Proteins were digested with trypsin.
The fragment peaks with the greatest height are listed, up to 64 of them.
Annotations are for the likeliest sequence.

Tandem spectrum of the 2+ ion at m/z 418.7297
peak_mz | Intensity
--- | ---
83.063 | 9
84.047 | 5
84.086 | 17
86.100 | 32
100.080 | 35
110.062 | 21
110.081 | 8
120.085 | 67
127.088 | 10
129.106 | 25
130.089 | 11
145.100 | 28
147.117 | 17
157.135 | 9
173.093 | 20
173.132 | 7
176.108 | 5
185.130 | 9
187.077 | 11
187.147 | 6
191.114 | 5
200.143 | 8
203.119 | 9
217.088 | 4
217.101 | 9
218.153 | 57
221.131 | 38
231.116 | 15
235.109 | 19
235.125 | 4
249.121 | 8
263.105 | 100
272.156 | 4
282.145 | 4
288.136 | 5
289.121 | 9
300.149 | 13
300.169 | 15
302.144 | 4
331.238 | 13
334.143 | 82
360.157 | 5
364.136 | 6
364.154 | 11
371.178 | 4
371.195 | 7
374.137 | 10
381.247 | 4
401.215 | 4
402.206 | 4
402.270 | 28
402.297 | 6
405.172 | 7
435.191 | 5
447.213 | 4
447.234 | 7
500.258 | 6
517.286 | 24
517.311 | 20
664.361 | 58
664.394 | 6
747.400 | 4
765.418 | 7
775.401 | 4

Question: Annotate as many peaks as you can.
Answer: 147.117 y1 +K | 218.153 y2 +A | 331.238 y3 +L | 402.270 y4 +A | 517.311 y5 +D | 664.361 y6 +F | 765.418 y7 +T | 173.093 b2 +AT | 435.191 b4 +FD | 130.089 y1-NH3 | 747.400 y7-H2O | 302.144 b3-H2O | 145.100 a2 | 334.143 internal FDA | 364.154 internal TFD | 371.195 internal DALA

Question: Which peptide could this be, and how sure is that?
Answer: ATFDALAK (0.99)

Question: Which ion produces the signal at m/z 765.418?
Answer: The ion y7 gives the peak at m/z 765.418; it corresponds to the last 7 residues (TFDALAK), charge 1+.

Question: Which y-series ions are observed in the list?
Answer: y1, y2, y3, y4, y5, y6 and y7.